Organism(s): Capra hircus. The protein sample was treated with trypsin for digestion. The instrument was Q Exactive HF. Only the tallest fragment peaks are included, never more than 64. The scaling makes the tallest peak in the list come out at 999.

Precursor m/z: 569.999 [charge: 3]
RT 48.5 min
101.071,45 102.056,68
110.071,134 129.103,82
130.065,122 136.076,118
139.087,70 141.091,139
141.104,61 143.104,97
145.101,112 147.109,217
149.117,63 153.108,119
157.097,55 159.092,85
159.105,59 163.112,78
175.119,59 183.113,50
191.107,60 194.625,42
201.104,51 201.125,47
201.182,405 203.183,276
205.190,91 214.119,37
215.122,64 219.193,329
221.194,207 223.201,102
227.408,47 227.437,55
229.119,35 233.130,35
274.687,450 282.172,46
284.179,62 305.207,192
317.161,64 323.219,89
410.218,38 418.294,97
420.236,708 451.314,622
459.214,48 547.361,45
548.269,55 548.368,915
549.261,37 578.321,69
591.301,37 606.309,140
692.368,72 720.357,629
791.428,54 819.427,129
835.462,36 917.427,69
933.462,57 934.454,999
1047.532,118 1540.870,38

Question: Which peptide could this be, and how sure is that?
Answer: [iTRAQ8plex]-DWNVDLIPK[iTRAQ8plex] (confident, 99%)

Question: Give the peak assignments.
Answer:
159.09	Imm-W
214.12	int(NV)
274.69	y2++
420.24	b1+
451.31	y1+
548.37	y2+
578.32	a2+
606.31	b2+
692.37	a3+
720.36	b3+
791.43	a4+
819.43	b4+
917.43	b5-NH3+
934.45	b5+
1047.53	b6+